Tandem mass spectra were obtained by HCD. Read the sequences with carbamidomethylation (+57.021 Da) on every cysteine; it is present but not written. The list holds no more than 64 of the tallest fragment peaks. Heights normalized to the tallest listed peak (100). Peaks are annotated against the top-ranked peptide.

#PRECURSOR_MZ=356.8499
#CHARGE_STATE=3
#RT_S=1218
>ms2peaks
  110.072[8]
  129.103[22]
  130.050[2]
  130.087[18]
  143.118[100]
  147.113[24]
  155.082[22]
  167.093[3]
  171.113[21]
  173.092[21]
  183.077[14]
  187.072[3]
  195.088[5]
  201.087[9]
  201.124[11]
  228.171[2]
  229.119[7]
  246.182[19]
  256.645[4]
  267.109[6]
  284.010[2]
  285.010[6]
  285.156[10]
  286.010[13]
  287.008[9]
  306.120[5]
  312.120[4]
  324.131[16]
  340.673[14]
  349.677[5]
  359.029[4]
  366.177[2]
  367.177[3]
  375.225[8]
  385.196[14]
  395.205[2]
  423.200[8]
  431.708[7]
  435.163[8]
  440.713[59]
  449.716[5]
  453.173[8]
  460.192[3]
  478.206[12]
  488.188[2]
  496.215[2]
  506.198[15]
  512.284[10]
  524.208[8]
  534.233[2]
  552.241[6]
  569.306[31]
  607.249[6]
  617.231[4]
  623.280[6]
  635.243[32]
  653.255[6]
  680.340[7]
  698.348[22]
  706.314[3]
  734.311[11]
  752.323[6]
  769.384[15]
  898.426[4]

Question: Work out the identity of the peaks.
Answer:
* 147.113 = y1
* 246.182 = y2
* 375.225 = y3
* 512.284 = y4
* 256.645 = y4++
* 569.306 = y5
* 285.156 = y5++
* 698.348 = y6
* 349.677 = y6++
* 769.384 = y7
* 385.196 = y7++
* 898.426 = y8
* 449.716 = y8++
* 171.113 = b2
* 129.103 = y1-H2O
* 130.087 = y1-NH3
* 228.171 = y2-H2O
* 680.340 = y6-H2O
* 340.673 = y6-H2O++
* 440.713 = y8-H2O++
* 143.118 = a2
* 167.093 = internal-GH-CO
* 173.092 = internal-EA-CO
* 183.077 = internal-EA-H2O
* 187.072 = internal-EG
* 195.088 = internal-GH
* 201.087 = internal-EA
* 201.124 = internal-VE-CO
* 229.119 = internal-VE
* 267.109 = internal-HE
* 306.120 = internal-EGH-H2O
* 324.131 = internal-EGH
* 366.177 = internal-HEV
* 423.200 = internal-GHEV
* 453.173 = internal-EGHE
* 110.072 = immonium H

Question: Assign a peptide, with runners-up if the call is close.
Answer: AVEAEGHEVK
ID confidence: 99%
Other candidates: none in contention

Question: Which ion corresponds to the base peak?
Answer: The peak at m/z 143.118 comes from a2, that is, the first 2 residues (AV), charge 1+, minus CO.

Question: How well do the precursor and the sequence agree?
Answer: With a calculated m/z of 356.8489, the error comes to +2.9 ppm.

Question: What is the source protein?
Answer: Serine/threonine-protein phosphatase 4 regulatory subunit 2 (PPP4R2, Q9NY27), residues 237 to 246.

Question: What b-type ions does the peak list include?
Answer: b2.